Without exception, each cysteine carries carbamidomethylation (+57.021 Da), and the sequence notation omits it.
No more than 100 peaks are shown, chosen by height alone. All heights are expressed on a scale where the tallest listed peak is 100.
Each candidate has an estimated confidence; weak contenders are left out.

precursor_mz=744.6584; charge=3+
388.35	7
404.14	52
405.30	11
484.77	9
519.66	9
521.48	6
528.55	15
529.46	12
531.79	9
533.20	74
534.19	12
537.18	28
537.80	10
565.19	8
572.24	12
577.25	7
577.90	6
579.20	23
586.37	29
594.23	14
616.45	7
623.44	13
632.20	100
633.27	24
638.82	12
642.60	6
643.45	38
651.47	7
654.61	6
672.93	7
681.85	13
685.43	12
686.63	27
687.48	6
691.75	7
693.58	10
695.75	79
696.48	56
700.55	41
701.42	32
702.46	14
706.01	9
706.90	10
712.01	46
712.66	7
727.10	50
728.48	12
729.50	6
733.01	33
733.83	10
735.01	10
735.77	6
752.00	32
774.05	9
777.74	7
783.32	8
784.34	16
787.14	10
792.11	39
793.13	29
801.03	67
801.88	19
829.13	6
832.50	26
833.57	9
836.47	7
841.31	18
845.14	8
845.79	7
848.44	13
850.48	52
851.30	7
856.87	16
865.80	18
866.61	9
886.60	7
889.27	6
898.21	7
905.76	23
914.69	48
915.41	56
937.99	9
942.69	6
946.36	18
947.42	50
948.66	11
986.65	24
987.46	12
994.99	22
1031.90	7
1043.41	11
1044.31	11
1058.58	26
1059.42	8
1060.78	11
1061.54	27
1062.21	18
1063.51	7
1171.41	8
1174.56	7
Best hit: ATS[Phospho]PKS[Phospho]PSAALNDSLVECPK
Probability: 0.70
Runners-up: AT[Phospho]SPKS[Phospho]PSAALNDSLVECPK (0.10); ATS[Phospho]PKSPS[Phospho]AALNDSLVECPK (0.05); AT[Phospho]S[Phospho]PKSPSAALNDSLVECPK (0.05)
Organism: Mus musculus | Precursor neutral mass: 2230.953 Da
Annotation (best match): 632.20 y5; 695.75 b14-H3PO4 2+; 533.20 y4; 801.03 b15 2+; 850.48 b16 2+; 404.14 y3; 947.42 y8; 914.69 b17 2+; 712.01 precursor-H3PO4 3+; 700.55 b13 2+; 643.45 b12 2+; 752.00 b15-H3PO4 2+; 586.37 b11 2+; 537.18 b11-H3PO4 2+ or a5; 1061.54 y9; 832.50 y7; 633.27 y5 iso1; 994.99 b18 2+; 594.23 b12-H3PO4 2+; 623.44 y11 2+; 534.19 y4 iso1; 405.30 y3 iso1; 1043.41 b19 2+ or y9-H2O; 833.57 y7 iso1; 1171.41 b11; 565.19 b5; 1174.56 y10; 1031.90 y19-H3PO4 2+; 829.13 b7

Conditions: Sample organism: Mus musculus. Proteins were proteolysed with trypsin. Mass spectrometer LTQ Orbitrap, fragmentation CID. Fragment m/z values are accurate only to about 0.5.